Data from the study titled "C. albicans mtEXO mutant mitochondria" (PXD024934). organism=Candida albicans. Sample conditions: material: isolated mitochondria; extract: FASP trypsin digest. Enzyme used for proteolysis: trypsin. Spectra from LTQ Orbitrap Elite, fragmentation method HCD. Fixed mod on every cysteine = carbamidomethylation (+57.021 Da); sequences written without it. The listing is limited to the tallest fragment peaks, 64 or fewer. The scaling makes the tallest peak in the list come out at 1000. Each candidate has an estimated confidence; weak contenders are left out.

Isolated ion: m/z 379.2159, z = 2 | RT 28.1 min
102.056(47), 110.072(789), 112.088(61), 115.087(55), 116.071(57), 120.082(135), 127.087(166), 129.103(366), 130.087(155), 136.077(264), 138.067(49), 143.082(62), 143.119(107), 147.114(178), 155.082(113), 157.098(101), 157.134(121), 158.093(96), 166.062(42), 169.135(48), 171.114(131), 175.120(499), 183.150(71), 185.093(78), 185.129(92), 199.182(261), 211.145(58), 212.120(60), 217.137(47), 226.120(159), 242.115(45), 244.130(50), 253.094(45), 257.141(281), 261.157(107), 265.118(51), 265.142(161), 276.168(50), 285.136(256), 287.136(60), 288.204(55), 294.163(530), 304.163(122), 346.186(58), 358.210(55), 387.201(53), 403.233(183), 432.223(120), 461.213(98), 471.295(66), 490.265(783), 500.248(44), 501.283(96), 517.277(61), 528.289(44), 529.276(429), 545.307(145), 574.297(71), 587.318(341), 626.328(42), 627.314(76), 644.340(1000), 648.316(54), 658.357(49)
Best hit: IGPSVER (0.99)
Monoisotopic mass: 756.4130 Da | Mass error: +5.6 ppm | Matched intensity: 41% | Bonds covered: 6 of 6 | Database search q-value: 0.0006 | Protein: Altered inheritance of mitochondria protein 9, mitochondrial (AIM9, Q5A922) | Protein positions: 296-302
Peaks accounted for:
m/z 644.340: y6
m/z 490.265: y4
m/z 294.163: y5²⁺
m/z 175.120: y1
m/z 587.318: y5
m/z 403.233: y3
m/z 171.114: b2
m/z 304.163: y2
m/z 143.119: a2
m/z 158.093: y1-NH3
m/z 627.314: y6-NH3
m/z 112.088: imm(R-NH3)
m/z 287.136: y2-NH3
m/z 102.056: imm(E)
m/z 242.115: internal GPS
m/z 626.328: y6-H2O